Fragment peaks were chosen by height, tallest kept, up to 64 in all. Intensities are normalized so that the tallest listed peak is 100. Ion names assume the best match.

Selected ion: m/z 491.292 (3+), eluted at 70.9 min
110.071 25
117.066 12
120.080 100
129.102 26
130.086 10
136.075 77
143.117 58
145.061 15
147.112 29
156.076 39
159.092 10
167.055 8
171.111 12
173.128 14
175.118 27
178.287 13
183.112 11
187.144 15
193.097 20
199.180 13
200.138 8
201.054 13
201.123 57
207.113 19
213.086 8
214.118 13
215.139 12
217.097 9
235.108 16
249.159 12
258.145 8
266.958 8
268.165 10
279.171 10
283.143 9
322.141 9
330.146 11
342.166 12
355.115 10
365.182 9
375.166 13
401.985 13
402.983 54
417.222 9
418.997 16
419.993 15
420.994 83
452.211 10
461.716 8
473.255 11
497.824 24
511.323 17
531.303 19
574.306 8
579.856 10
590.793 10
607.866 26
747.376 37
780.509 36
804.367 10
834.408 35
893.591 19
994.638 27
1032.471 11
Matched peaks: 147.112 y1, 511.323 y5, 780.509 y7, 893.591 y8, 994.638 y9, 497.824 y9++, 607.866 y11++, 145.061 b2, 258.145 b3, 129.102 y1-H2O, 130.086 y1-NH3, 117.066 a2, 268.165 GPL internal, 322.141 GYT internal, 136.075 immonium Y
Sequences that fit:
1) SGLGYTIIRPGPLK, 99%
Mods: none; Chemical formula: C68H114N18O18; Intensity explained: 26%; Bond coverage: 7 of 13; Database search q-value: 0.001; Residues the ladder does not order: S1-G2, G4-Y5, I8-R9, P10-L13

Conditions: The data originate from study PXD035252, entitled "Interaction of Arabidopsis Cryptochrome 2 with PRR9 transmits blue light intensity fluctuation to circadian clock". Species of origin: Arabidopsis thaliana. Sample details: genotype: PRR9:PRR9-GFP transgenic; material: seedlings; treatment: blue light 40 µmol m-2 s-1; time: 5 h blue light from ZT0 (ZT5); medium: MS medium with 3% sucrose; extract: GFP-Trap immunoprecipitation of PRR9-GFP, on-bead trypsin digest. Digestion of the proteins employed trypsin. These are HCD spectra acquired on Orbitrap Fusion Lumos.